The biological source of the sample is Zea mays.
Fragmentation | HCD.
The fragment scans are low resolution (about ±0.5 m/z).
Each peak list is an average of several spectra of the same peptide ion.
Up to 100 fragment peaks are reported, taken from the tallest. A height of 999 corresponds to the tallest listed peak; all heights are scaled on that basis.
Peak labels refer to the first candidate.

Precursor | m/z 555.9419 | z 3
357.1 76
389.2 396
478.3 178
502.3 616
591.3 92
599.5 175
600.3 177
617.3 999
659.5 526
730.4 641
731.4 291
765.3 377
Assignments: 389.2 [y3], 502.3 [y4], 617.3 [y5], 730.4 [y6], 659.5 [y11^2], 478.3 [y8-NH3^2 or y8-H2O^2], 731.4 [y6 13C]
Proposed sequence: NSM[+15.9949]TEDNKLDILTR
Match probability: 0.90
Chemical formula: C67H116N20O27S; Intensity explained: 80%; Bonds covered: 5 of 13